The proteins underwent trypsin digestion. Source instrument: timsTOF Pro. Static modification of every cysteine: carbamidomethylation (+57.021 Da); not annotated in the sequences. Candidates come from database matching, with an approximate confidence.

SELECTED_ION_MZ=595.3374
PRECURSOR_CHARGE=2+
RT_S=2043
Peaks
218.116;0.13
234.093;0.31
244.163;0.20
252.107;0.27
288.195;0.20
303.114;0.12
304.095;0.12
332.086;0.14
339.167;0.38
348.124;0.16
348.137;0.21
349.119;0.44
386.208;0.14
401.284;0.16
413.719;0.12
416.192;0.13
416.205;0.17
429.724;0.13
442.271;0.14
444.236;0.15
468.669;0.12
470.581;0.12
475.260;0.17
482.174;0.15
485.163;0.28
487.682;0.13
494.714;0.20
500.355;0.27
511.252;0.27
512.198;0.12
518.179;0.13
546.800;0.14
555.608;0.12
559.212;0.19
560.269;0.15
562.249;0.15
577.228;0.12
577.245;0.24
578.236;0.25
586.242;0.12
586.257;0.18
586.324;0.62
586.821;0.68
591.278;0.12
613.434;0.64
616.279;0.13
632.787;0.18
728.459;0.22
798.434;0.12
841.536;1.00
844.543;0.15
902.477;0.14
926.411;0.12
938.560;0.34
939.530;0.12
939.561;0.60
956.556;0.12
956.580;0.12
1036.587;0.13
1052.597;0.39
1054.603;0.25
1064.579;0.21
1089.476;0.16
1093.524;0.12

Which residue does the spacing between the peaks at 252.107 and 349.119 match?
The separation is 97.012, consistent with asparagine (N) with ammonia loss at residue mass 97.016.

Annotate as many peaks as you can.
234.093	b2-H2O
252.107	b2
288.195	y2
349.119	b3
401.284	y3
500.355	y4
559.212	b5-H2O
577.228	b5
586.324	parent-H2O++
586.821	parent-NH3++
613.434	y5
728.459	y6
841.536	y7
902.477	b8
938.560	y8
1052.597	y9

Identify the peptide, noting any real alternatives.
HNN[Ammonia-loss]LDLVIIR (high, 90%)

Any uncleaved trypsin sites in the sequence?
Missed cleavages: none.

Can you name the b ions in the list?
b2, b3, b5 and b8.